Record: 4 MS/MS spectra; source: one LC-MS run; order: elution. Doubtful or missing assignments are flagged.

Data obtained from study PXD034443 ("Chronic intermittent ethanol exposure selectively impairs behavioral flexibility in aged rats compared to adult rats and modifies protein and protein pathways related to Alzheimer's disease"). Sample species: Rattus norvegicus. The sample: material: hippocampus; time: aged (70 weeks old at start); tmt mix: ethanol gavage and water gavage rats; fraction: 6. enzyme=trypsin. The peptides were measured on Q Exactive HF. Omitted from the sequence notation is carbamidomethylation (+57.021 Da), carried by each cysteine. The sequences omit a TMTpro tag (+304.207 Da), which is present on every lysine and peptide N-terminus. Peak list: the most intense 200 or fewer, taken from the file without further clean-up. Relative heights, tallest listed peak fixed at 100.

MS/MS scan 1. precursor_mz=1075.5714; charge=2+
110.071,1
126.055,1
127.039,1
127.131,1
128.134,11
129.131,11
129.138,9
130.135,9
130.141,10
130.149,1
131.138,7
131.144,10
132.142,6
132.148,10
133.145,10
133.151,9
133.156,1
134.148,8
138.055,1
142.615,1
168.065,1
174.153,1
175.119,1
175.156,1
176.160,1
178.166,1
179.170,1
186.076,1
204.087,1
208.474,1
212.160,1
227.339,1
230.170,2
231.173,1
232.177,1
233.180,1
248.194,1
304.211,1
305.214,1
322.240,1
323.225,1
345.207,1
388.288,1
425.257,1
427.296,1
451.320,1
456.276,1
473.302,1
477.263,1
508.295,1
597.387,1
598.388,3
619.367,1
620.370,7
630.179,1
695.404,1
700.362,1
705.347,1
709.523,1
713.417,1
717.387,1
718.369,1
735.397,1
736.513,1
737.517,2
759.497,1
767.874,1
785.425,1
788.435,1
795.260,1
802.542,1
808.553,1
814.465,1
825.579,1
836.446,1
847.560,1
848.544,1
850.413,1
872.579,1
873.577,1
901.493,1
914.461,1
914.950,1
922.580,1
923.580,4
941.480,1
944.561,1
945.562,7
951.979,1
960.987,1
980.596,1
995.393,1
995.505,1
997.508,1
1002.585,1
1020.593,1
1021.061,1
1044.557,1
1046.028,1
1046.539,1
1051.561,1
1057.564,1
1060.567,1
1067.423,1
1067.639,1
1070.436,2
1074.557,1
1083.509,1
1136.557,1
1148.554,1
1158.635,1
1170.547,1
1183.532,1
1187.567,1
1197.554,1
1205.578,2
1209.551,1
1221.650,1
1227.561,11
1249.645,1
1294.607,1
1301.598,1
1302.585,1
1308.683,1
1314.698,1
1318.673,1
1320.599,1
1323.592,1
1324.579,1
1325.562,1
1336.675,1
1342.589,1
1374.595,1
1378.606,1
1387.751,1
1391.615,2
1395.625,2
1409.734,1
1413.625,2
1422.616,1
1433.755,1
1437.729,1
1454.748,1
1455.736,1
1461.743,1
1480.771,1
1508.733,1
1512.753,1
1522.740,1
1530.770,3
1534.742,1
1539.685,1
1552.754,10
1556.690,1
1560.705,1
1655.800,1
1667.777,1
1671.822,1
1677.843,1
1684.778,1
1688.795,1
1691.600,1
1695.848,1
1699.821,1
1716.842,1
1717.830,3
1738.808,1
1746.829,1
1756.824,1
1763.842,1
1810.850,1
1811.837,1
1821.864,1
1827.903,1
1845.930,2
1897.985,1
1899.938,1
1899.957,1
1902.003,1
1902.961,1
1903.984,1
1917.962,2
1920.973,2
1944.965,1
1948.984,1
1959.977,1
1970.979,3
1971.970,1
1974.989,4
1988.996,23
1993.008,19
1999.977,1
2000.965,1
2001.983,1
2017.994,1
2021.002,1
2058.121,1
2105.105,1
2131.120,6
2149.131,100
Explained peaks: 451.320 is y1 +K, 598.388 is y2 +F, 735.397 is y3 +D[Cation:Na], 836.446 is y4 +T, 1083.509 is y6 +CS, 1170.547 is y7 +S, 1227.561 is y8 +G, 1342.589 is y9 +D, 1413.625 is y10 +A, 737.517 is b1 +K, 808.553 is b2 +A, 923.580 is b3 +D, 980.596 is b4 +G, 1067.639 is b5 +S, 1314.698 is b7 +CS, 1552.754 is b9 +TD[Cation:Na], 1699.821 is b10 +F, 850.413 is b10(2+), 717.387 is y3-H2O, 718.369 is y3-NH3, 1209.551 is y8-H2O, 1324.579 is y9-H2O, 1325.562 is y9-NH3, 1395.625 is y10-H2O, 1534.742 is b9-H2O, 767.874 is b9-H2O(2+), 709.523 is a1, 1671.822 is a10, 305.214 is whole tag, 127.131 is reporter ion, 128.134 is reporter ion, 129.131 is reporter ion, 129.138 is reporter ion, 130.135 is reporter ion, 130.141 is reporter ion, 131.138 is reporter ion, 131.144 is reporter ion, 132.142 is reporter ion, 132.148 is reporter ion, 133.145 is reporter ion, 133.151 is reporter ion, 133.156 is reporter ion, 134.148 is reporter ion
Matches:
#1 KADGSCSTDFK + a sodium ion in place of a proton (+21.982 Da) (site open) (0.40)

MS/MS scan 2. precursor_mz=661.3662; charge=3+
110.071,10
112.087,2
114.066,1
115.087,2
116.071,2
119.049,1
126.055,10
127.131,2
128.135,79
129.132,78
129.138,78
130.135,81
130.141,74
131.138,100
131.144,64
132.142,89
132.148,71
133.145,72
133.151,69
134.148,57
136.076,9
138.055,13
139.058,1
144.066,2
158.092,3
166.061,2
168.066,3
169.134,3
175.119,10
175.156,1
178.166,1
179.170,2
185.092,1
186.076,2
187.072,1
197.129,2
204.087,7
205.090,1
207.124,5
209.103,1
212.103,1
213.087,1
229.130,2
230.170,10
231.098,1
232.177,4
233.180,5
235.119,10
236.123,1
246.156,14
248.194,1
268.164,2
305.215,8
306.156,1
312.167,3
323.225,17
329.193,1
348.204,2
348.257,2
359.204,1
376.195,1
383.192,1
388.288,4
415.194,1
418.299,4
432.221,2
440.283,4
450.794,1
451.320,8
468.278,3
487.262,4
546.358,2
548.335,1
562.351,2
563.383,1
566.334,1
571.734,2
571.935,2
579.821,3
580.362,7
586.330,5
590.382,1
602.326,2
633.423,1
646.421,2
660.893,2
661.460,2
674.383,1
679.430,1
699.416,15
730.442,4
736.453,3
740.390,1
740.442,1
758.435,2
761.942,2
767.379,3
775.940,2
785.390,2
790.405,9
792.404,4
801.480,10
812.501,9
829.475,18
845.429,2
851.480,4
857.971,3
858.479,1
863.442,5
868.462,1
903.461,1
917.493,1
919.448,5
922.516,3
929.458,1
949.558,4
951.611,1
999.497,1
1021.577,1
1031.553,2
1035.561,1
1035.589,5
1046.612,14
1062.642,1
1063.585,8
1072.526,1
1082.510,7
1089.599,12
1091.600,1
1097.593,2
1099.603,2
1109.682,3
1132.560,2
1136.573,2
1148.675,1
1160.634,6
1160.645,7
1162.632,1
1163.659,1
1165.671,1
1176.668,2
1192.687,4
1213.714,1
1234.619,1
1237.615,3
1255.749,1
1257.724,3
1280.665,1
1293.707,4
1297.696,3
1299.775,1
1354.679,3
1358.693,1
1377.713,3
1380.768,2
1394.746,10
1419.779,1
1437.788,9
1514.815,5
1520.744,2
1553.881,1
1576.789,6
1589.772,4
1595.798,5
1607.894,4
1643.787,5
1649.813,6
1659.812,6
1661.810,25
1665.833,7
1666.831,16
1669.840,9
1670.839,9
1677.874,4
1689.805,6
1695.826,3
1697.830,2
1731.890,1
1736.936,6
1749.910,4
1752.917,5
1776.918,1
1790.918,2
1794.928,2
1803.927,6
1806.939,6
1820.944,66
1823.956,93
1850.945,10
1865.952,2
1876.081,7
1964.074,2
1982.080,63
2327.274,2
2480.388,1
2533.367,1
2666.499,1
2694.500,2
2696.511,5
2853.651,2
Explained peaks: 175.119 is y1 +R, 246.156 is y2 +A, 432.221 is y4 +GE, 602.326 is y6 +GI, 790.405 is y8 +TS, 919.448 is y9 +E, 1082.510 is y10 +Y, 1514.815 is y11 +K, 468.278 is b1 +Y, 450.794 is b2(2+) +K, 1192.687 is b4 +YE, 1380.768 is b6 +TS, 1437.788 is b7 +G, 775.940 is b8(2+) +I, 1607.894 is b9 +G, 1736.936 is b10 +E, 158.092 is y1-NH3, 229.130 is y2-NH3, 415.194 is y4-NH3, 1046.612 is b3-NH3, 1419.779 is b7-H2O, 440.283 is a1, 1982.080 is precursor, 112.087 is imm R-NH3, 136.076 is imm Y, 305.215 is whole tag, 127.131 is reporter ion, 128.135 is reporter ion, 129.132 is reporter ion, 129.138 is reporter ion, 130.135 is reporter ion, 130.141 is reporter ion, 131.138 is reporter ion, 131.144 is reporter ion, 132.142 is reporter ion, 132.148 is reporter ion, 133.145 is reporter ion, 133.151 is reporter ion, 134.148 is reporter ion
Matches:
#1 YKYETSGIGEAR (0.90)
Chemical formula: C76[13C]14H142N18[15N]4O27

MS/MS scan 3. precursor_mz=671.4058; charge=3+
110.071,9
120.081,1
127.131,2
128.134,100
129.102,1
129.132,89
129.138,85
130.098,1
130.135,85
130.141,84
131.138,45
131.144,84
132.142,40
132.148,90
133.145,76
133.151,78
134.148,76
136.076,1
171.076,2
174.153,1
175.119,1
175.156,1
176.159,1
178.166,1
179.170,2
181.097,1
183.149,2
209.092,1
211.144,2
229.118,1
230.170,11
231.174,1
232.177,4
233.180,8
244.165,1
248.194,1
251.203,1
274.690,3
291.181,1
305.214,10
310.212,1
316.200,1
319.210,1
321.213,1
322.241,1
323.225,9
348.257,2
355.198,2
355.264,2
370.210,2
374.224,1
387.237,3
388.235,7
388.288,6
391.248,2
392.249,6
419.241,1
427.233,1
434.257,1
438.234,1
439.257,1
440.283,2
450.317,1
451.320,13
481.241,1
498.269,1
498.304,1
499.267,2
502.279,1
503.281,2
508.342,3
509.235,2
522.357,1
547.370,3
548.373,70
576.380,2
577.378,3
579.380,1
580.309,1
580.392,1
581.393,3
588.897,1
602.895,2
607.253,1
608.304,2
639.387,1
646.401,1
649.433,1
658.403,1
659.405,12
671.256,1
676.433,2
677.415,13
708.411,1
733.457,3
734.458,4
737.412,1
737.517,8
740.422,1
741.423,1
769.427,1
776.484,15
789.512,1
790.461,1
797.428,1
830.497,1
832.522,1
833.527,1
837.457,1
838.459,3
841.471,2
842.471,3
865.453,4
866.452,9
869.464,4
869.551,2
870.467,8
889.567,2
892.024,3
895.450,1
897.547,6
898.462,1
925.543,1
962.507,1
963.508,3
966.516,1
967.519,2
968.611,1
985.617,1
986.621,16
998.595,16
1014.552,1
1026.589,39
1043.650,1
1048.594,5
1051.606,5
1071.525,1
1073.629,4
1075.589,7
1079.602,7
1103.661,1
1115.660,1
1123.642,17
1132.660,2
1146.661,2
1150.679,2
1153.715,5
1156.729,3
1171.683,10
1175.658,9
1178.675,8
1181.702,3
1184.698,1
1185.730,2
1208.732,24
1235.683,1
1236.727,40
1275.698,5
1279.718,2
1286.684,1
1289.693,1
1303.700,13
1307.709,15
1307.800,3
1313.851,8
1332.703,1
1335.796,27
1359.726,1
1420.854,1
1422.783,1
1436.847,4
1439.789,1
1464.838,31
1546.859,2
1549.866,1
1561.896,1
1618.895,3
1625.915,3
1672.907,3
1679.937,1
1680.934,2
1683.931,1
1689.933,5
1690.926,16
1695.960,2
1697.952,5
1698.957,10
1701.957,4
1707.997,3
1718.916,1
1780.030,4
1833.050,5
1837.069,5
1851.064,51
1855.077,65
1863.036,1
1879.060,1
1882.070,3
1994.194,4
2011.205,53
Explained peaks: 451.320 is y1 +K, 548.373 is y2 +P, 274.690 is y2(2+), 677.415 is y3 +E, 776.484 is y4 +V, 889.567 is y5 +I, 986.621 is y6 +P, 1115.660 is y7 +E, 1275.698 is y8 +C, 737.517 is b1 +K, 897.547 is b2 +C, 1026.589 is b3 +E, 1123.642 is b4 +P, 1236.727 is b5 +I, 1335.796 is b6 +V, 1464.838 is b7 +E, 1561.896 is b8 +P, 659.405 is y3-H2O, 968.611 is y6-H2O, 869.551 is a2, 998.595 is a3, 1208.732 is a5, 1307.800 is a6, 1436.847 is a7, 310.212 is internal-PIV, 439.257 is internal-EPIV, 305.214 is whole tag, 127.131 is reporter ion, 128.134 is reporter ion, 129.132 is reporter ion, 129.138 is reporter ion, 130.135 is reporter ion, 130.141 is reporter ion, 131.138 is reporter ion, 131.144 is reporter ion, 132.142 is reporter ion, 132.148 is reporter ion, 133.145 is reporter ion, 133.151 is reporter ion, 134.148 is reporter ion
Matches:
#1 KCEPIVEPK (0.99)
Chemical formula: C72[13C]21H157N15[15N]6O24S

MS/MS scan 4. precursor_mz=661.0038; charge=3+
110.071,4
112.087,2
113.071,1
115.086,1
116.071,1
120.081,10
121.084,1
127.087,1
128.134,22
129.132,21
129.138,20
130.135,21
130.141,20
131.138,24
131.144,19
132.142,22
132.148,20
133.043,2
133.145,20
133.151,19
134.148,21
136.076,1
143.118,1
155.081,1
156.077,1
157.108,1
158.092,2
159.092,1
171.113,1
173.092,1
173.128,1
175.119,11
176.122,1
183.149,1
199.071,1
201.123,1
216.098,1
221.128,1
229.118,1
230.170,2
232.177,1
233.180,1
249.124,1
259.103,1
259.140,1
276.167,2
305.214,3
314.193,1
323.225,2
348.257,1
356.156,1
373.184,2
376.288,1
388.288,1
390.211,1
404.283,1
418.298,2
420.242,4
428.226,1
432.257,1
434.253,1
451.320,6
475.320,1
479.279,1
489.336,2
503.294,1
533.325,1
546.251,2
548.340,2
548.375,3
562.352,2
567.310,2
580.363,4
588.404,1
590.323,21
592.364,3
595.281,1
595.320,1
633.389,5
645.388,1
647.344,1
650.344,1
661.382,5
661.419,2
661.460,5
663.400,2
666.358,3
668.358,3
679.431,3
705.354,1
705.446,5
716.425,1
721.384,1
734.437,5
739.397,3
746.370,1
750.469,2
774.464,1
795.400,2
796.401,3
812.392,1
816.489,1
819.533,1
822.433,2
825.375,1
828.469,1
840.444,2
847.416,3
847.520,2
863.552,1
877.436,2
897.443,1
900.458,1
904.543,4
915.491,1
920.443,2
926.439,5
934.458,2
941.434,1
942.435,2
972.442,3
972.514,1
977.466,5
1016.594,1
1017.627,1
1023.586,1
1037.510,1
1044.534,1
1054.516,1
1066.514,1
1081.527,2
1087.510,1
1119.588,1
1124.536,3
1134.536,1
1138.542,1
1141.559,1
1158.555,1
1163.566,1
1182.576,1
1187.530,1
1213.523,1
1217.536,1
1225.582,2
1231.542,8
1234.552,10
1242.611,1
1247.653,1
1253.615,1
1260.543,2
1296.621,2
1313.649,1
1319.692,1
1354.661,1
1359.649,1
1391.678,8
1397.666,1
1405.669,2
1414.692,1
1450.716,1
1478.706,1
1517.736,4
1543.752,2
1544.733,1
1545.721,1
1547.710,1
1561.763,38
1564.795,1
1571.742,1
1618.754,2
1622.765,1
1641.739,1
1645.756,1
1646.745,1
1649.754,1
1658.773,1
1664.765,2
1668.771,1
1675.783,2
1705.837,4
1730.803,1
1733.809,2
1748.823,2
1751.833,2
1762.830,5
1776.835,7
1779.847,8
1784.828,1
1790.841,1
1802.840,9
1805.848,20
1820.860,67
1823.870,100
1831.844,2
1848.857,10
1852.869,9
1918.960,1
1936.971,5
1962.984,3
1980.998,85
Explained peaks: none
Matches: unknown